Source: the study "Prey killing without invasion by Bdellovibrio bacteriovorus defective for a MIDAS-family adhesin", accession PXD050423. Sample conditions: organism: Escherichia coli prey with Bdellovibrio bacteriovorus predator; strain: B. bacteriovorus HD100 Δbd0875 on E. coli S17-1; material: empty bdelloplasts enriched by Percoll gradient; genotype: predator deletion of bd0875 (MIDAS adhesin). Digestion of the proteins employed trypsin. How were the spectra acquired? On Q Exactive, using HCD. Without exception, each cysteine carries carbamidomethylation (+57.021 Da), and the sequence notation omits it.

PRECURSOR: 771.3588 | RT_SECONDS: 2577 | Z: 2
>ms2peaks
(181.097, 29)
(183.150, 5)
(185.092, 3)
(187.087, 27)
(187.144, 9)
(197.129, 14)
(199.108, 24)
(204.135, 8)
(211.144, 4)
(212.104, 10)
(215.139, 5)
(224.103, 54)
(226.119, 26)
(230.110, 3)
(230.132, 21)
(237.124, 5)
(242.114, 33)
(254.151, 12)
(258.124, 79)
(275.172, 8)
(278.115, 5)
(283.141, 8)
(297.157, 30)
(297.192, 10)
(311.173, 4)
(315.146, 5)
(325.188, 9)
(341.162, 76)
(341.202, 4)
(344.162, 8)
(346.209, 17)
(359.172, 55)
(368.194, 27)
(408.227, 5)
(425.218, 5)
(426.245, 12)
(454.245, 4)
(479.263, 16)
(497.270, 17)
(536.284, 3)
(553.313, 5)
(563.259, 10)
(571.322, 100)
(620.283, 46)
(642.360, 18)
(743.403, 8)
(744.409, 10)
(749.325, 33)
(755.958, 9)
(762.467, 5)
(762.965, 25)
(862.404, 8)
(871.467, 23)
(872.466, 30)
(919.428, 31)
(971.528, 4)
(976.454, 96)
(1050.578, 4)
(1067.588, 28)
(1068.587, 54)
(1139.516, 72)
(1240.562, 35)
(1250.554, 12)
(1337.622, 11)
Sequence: GFPTYGGLEGGAMER (confident, 99%)
Share of listed intensity explained: 27% | Bond coverage: 9 of 14 | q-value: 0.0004 | Precursor neutral mass: 1540.703 Da | Peptide ends: one end was not made by the enzyme | Order not shown by the fragments: G1-F2, G11-R15
Peak assignments: 976.454: y10; 1139.516: y11; 620.283: y6; 1240.562: y12; 749.325: y7; 919.428: y9; 187.087: b2-H2O; 1337.622: y13; 563.259: y5; 862.404: y8; 278.115: internal YGG